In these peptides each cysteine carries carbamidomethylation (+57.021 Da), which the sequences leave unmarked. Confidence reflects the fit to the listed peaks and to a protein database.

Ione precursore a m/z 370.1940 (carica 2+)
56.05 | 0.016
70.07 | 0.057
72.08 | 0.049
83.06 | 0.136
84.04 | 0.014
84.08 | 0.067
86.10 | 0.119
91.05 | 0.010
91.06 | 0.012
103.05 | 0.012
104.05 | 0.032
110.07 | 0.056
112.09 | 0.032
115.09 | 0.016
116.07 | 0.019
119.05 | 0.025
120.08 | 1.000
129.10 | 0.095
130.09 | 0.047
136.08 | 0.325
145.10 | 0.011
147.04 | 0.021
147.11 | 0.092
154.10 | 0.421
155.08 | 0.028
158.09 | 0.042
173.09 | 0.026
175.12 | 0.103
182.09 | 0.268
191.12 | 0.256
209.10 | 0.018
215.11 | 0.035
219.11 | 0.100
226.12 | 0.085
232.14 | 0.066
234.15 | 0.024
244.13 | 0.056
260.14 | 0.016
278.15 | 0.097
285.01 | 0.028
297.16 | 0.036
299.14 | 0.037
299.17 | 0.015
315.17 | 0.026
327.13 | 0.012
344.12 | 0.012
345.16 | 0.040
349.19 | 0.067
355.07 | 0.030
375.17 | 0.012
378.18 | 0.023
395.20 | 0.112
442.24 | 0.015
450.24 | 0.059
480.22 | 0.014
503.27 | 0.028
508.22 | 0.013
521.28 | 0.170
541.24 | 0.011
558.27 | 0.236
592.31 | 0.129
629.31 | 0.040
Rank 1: FAATAMK 99%
Calculated mass: 738.3734 Da; Mass error: +0.0 ppm; Share of listed intensity explained: 49%; Protein match: Putative xylanase (PBR_0286, D8DV07); Protein's organism: Segatella baroniae; Observed mass: 738.373 Da; Order taken from the database: none
Peak identities: 120.08 immonium F, 191.12 a2, 521.28 y5, 592.31 y6, 219.11 b2, 278.15 y2, 129.10 y1-H2O, 147.11 y1, 226.12 int. AAT-H2O, 349.19 y3, 84.08 immonium K-NH3, 450.24 y4, 244.13 int. AAT, 130.09 y1-NH3, 104.05 immonium M, 155.08 int. AT-H2O, 503.27 y5-H2O, 173.09 int. AT, 315.17 int. AATA, 260.14 y2-H2O, 375.17 int. ATAM, 145.10 int. AT-CO

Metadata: Sample origin: Segatella baroniae B14. Sample conditions: strain: B14; material: cells; medium: M2-B. Protease used: trypsin. Precursors were fragmented using HCD; instrument: Q Exactive HF.